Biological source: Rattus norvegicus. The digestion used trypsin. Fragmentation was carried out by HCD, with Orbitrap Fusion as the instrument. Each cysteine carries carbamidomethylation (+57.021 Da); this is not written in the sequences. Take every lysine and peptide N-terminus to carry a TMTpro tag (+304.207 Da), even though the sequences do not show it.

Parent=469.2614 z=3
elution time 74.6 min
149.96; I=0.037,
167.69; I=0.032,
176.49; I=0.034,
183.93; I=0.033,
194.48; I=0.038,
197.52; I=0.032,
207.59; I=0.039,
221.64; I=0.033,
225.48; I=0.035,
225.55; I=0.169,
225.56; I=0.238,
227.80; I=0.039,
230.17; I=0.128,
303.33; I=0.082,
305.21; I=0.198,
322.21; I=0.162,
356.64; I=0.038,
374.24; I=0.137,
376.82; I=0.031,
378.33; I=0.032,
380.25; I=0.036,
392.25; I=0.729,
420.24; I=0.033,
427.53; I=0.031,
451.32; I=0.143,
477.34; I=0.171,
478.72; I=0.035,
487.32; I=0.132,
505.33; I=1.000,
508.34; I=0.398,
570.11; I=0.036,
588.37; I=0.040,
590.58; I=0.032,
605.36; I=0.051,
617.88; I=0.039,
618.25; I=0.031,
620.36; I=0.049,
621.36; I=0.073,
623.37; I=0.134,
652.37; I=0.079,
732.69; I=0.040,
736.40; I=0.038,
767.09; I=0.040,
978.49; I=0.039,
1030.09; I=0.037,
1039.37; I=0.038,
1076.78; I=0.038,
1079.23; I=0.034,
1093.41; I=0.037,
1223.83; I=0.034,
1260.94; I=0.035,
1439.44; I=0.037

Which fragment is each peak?
451.32  y1
508.34  y2
623.37  y3
392.25  b1
505.33  b2
652.37  b3
605.36  y3-H2O
736.40  y4-H2O
487.32  b2-H2O
588.37  b3-CH4SO
477.34  a2
305.21  whole tag

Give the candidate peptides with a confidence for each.
SIM(ox)MDGK (0.98)